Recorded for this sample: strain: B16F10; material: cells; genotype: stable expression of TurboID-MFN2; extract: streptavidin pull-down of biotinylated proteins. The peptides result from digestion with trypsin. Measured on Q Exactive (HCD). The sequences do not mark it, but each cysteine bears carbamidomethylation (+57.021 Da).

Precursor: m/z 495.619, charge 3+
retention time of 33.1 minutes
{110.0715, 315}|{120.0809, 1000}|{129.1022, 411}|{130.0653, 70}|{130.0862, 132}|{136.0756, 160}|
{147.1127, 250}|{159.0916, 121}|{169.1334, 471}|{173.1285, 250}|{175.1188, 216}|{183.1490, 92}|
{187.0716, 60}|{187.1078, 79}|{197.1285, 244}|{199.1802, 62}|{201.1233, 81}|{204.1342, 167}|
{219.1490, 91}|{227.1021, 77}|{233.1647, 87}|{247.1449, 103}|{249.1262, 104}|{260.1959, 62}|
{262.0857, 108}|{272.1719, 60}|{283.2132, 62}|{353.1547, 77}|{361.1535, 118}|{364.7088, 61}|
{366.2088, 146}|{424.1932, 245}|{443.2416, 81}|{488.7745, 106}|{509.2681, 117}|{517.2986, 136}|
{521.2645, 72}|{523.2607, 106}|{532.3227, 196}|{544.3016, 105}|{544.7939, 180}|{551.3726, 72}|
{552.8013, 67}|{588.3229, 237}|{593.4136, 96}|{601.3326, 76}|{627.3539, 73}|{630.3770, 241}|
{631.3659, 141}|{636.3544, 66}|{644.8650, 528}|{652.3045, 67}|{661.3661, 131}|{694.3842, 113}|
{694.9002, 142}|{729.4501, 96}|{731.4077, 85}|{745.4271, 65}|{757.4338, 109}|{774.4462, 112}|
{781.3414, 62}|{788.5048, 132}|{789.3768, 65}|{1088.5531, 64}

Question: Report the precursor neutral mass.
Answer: Mass (neutral) 1483.835 Da, computed as (m/z − 1.00728) × 3.

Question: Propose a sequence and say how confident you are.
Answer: PVLAQHVAGPSRPR 99%

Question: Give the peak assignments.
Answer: 175.1188 -> y1, 272.1719 -> y2, 488.7745 -> y9++, 552.8013 -> y10++, 588.3229 -> y11++, 644.8650 -> y12++, 197.1285 -> b2, 636.3544 -> y12-NH3++, 364.7088 -> b7-NH3++, 169.1334 -> a2, 110.0715 -> immonium H

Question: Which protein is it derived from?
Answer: Myb-binding protein 1A (Mybbp1a, Q7TPV4), residues 1009 to 1022.

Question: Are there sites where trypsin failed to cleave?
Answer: None.

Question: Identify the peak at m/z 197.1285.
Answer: m/z 197.1285 = b2; the first 2 residues (PV), charge 1+.

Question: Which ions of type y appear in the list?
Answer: y1, y2, y9, y10, y11 and y12.